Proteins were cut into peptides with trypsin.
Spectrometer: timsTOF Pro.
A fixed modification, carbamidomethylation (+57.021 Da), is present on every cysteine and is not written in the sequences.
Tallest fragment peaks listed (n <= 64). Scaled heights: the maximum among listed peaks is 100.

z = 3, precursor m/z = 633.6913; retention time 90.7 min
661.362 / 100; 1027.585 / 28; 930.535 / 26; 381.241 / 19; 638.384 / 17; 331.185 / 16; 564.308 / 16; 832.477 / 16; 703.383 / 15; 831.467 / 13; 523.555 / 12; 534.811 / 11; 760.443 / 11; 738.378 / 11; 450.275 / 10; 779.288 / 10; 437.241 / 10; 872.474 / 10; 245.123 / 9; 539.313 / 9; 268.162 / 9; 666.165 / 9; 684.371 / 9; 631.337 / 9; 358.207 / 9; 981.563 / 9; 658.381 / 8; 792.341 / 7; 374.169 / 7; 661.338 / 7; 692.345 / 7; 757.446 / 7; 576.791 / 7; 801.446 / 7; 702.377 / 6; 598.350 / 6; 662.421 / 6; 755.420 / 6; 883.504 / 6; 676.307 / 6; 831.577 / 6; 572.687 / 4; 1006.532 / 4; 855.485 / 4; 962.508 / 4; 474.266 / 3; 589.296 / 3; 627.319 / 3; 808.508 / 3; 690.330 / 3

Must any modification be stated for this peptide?
No.

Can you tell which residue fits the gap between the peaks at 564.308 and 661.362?
It works out to 97.054, which fits proline (P) (residue mass 97.053).

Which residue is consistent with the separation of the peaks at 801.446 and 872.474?
The separation is 71.028, consistent with alanine (A) at residue mass 71.037.

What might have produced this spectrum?
1. YPVLASAVAPVAVPFELR 99%

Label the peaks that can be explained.
661.362 = y5+ | 1027.585 = y9+ | 930.535 = y8+ | 331.185 = y5++ | 564.308 = y4+ | 831.467 = y7+ | 872.474 = b9+ | 539.313 = int(PVLASA) | 268.162 = int(VAP) | 684.371 = b7-H2O+ | 631.337 = b6+ | 374.169 = int(PFE) | 801.446 = b8+ | 702.377 = b7+

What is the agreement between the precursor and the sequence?
Referenced to the computed m/z of 633.6961, the error is -7.6 ppm.

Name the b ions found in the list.
b6, b7, b8 and b9.

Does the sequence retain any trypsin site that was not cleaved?
The peptide contains none.

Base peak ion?
m/z 661.362 is labelled y5+, which refers to the last 5 residues (PFELR), charge 1+.